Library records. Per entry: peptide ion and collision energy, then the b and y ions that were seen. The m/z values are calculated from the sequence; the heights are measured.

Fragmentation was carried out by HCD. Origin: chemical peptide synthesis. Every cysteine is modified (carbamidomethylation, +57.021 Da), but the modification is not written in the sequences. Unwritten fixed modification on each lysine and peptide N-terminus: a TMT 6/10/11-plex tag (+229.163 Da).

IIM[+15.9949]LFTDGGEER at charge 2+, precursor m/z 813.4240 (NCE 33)
175.119:27 "y1"
304.162:35 "y2"
343.254:61 "b1"
456.338:32 "b2"
490.226:1 "y4"
547.247:100 "y5"
603.374:8 "b3"
662.274:10 "y6"
716.458:7 "b4"
763.322:6 "y7"
863.526:7 "b5"
910.390:16 "y8"
964.574:2 "b6"
1023.474:14 "y9"
1079.601:17 "b7"
1170.510:5 "y10"
1193.644:1 "b9"
1283.594:11 "y11"
1322.686:4 "b10"
1451.729:3 "b11"

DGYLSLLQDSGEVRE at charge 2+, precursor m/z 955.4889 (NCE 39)
148.060:3 "y1"
304.162:16 "y2"
345.197:78 "b1"
402.219:57 "b2"
403.230:80 "y3"
532.273:3 "y4"
565.282:74 "b3"
589.294:9 "y5"
676.326:100 "y6"
678.366:37 "b4"
765.398:53 "b5"
791.353:8 "y7"
878.482:31 "b6"
881.962:3 "b14(2+)"
919.412:6 "y8"
991.566:17 "b7"
1032.496:8 "y9"
1119.625:5 "b8"
1145.580:6 "y10"
1232.612:11 "y11"
1234.652:10 "b9"
1321.684:1 "b10"
1345.696:6 "y12"
1507.748:2 "b12"
1508.759:4 "y13"
1565.781:14 "y14"
1606.816:1 "b13"

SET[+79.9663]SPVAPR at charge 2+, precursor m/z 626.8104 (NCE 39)
175.119:44 "y1"
272.172:67 "y2"
317.202:30 "b1"
343.209:26 "y3"
442.277:4 "y4"
446.245:41 "b2"
539.330:68 "y5"
626.362:100 "y6"
714.291:7 "b4"
910.412:6 "b6"

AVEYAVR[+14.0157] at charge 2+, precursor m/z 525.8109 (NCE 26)
189.135:100 "y1"
301.207:24 "b1"
400.276:12 "b2"
522.303:25 "y4"
529.318:39 "b3"
651.346:11 "y5"
692.382:15 "b4"
750.414:19 "y6"
763.419:53 "b5"
862.487:52 "b6"